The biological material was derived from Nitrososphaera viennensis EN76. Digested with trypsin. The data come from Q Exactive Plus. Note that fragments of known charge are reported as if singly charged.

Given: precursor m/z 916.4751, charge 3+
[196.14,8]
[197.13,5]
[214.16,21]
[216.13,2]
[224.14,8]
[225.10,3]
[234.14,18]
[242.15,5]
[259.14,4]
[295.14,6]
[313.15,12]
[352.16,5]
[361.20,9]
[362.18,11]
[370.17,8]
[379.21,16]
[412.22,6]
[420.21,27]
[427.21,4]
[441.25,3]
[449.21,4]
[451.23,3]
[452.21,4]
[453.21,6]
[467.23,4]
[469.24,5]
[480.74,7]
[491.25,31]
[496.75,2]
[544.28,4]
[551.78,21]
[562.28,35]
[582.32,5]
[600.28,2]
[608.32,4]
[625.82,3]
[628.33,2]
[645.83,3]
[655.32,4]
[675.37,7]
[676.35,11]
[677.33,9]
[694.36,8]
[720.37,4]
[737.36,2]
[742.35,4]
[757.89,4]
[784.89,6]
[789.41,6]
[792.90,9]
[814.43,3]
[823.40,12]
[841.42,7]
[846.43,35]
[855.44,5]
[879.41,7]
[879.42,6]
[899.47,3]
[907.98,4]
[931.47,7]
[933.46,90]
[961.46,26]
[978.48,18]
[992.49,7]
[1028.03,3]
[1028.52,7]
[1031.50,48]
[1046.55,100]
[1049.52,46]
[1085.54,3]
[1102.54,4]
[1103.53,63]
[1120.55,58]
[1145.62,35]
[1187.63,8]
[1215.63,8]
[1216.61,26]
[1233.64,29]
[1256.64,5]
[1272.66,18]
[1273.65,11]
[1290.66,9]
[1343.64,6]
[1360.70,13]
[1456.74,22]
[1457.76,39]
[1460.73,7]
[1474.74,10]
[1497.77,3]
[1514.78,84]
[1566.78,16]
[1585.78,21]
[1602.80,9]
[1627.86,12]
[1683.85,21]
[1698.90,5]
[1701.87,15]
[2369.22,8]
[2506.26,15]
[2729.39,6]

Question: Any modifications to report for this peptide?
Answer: No.

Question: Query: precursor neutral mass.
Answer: With 1.00728 as the proton mass, (m/z − 1.00728) × 3 = 2746.403 Da.

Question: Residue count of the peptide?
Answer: Its length is 27 residues.

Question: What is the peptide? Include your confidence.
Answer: QIHSIDFHAAIGPSQVLSGNIAAGESK
Reliability: near certain

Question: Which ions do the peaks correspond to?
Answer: 214.16 a2; 216.13 y2-H2O; 224.14 b2-H2O; 225.10 int. HS; 234.14 y2; 242.15 b2; 295.14 int. PSQ-H2O; 313.15 int. PSQ; 361.20 b3-H2O; 362.18 b3-NH3; 370.17 int. GPSQ; 379.21 b3; 412.22 int. PSQV; 420.21 y4; 427.21 int. FHAA; 449.21 b4-NH3; 453.21 int. HSID; 467.23 y10 2+; 480.74 b8-H2O 2+; 491.25 y5; 551.78 b10-H2O 2+; 562.28 y6; 608.32 b11-H2O 2+; 628.33 y13-H2O 2+; 645.83 b12 2+; 675.37 y7; 676.35 b6-H2O; 677.33 b6-NH3; 694.36 b6; 757.89 y16 2+; 789.41 y8; 792.90 b15-H2O 2+; 814.43 y17 2+; 823.40 b7-H2O; 841.42 b7; 846.43 y9; 899.47 b17-NH3 2+; 907.98 b17 2+; 933.46 y10; 961.46 b8-NH3; 978.48 b8; 1031.50 b9-H2O; 1046.55 y11; 1049.52 b9; 1102.54 b10-H2O; 1103.53 b10-NH3; 1120.55 b10; 1145.62 y12; 1215.63 b11-H2O; 1216.61 b11-NH3; 1233.64 b11; 1256.64 y13-NH3; 1290.66 b12; 1360.70 y14; 1456.74 b14-H2O; 1457.76 y15; 1474.74 b14; 1514.78 y16; 1585.78 b15-NH3; 1602.80 b15; 1627.86 y17; 1683.85 b16-H2O; 1698.90 y18; 1701.87 b16; 2369.22 y24; 2506.26 y25

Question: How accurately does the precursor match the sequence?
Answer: m/z calculated: 916.4752. Resulting error: -0.1 ppm.